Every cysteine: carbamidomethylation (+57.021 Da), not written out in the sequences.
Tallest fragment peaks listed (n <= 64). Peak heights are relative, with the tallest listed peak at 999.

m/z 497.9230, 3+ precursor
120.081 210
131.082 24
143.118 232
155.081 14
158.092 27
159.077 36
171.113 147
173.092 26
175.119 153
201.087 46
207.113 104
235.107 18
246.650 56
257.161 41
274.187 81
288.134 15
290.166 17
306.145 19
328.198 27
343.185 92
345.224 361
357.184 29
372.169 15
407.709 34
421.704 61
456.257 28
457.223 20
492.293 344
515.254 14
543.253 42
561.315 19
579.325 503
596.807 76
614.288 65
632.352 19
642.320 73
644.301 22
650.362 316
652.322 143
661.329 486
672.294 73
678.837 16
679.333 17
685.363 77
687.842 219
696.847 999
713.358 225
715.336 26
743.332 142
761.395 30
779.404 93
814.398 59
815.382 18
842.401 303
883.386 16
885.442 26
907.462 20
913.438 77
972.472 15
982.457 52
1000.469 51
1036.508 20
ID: VAEREGAEASFAVR
Confidence: secure
Could also be: none
Mods: none; Calculated mass: 1490.7478 Da; Precursor error: -0.4 ppm; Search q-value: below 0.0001; Source protein: Phosphoenolpyruvate synthase (ppsA, Q0KA33); Location: 116-129; Taxon: Cupriavidus necator; Residues the ladder does not order: none
Annotation: 175.119 -> y1 +R, 274.187 -> y2 +V, 345.224 -> y3 +A, 492.293 -> y4 +F, 246.650 -> y4 2+, 579.325 -> y5 +S, 290.166 -> y5 2+, 650.362 -> y6 +A, 779.404 -> y7 +E, 907.462 -> y9 +GA, 1036.508 -> y10 +E, 596.807 -> y11 2+ +R, 661.329 -> y12 2+ +E, 696.847 -> y13 2+ +A, 171.113 -> b2 +VA, 456.257 -> b4 +ER, 642.320 -> b6 +EG, 713.358 -> b7 +A, 357.184 -> b7 2+, 842.401 -> b8 +E, 421.704 -> b8 2+, 913.438 -> b9 +A, 457.223 -> b9 2+, 1000.469 -> b10 +S, 158.092 -> y1-NH3, 257.161 -> y2-NH3, 328.198 -> y3-NH3, 561.315 -> y5-H2O, 632.352 -> y6-H2O, 761.395 -> y7-H2O, 652.322 -> y12-H2O 2+, 687.842 -> y13-H2O 2+, 982.457 -> b10-H2O, 143.118 -> a2, 685.363 -> a7, 885.442 -> a9, 972.472 -> a10, 131.082 -> int AS-CO, 159.077 -> int AS, 173.092 -> int AE-CO, 201.087 -> int AE, 207.113 -> int SF-CO, 235.107 -> int SF, 288.134 -> int ASF-H2O, 306.145 -> int ASF, 120.081 -> imm F

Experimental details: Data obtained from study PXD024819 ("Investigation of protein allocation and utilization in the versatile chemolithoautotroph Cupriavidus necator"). The sample under study is from Cupriavidus necator H16. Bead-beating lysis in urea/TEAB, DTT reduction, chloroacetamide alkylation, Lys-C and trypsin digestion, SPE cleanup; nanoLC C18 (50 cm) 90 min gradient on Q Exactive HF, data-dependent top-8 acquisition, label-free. The sample: strain: H16 (DSM 428); genome: GCA_000009285.2; material: whole cells; setting: chemostat steady state; medium: minimal medium, ammonium limitation (fructose carbon source); dilution rate: 0.25 per hour. Digest: trypsin. Spectra were acquired by HCD fragmentation; the instrument was Q Exactive HF.